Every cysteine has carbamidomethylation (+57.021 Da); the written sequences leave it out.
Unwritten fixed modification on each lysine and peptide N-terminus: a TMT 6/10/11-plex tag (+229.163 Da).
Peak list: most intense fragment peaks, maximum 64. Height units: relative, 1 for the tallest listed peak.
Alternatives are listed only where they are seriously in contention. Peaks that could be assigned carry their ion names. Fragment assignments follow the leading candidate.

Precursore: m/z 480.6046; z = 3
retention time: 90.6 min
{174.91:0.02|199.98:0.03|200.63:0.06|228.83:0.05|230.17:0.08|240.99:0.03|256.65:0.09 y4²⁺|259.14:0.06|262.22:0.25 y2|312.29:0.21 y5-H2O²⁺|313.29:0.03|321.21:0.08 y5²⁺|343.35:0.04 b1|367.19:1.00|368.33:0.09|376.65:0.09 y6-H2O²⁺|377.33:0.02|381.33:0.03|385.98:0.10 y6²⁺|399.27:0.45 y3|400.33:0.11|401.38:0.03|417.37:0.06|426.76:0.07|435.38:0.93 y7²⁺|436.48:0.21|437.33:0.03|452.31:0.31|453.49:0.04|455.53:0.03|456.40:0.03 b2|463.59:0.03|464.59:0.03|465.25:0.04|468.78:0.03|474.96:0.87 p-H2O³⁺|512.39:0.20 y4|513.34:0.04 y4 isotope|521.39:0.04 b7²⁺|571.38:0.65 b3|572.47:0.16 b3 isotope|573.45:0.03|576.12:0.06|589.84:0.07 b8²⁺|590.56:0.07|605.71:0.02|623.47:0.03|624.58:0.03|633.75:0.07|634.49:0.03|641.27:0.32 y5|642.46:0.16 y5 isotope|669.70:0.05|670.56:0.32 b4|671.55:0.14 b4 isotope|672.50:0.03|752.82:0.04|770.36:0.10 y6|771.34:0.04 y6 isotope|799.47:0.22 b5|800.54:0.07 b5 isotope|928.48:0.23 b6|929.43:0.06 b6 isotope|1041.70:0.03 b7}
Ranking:
#1 LIDVEELHSR [99%]
Modifications: only the fixed ones | Formula: C60[13C]4H107N16[15N]O20 | Precursor error: -4.4 ppm | Matched intensity: 67% | Bonds covered: 8 of 9 | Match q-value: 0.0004 | From protein: Dynein axonemal heavy chain 7 (DNAH7, A0A671W003) | Position in protein: 179-188 | Precursor neutral mass: 1438.792 Da

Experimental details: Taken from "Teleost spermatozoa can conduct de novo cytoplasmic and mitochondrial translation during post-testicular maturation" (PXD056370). Sample species: Sparus aurata. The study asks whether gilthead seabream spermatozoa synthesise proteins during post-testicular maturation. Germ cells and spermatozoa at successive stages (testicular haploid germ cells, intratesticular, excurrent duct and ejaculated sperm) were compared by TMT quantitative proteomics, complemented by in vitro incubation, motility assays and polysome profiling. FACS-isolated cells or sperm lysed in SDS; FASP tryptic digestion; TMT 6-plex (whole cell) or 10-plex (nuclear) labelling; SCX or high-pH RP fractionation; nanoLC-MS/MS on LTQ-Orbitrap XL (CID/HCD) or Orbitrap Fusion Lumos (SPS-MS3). Proteolysis was carried out with trypsin. Tandem mass spectra were obtained by CID. Fragment masses are of low resolution, good to about 0.5 m/z.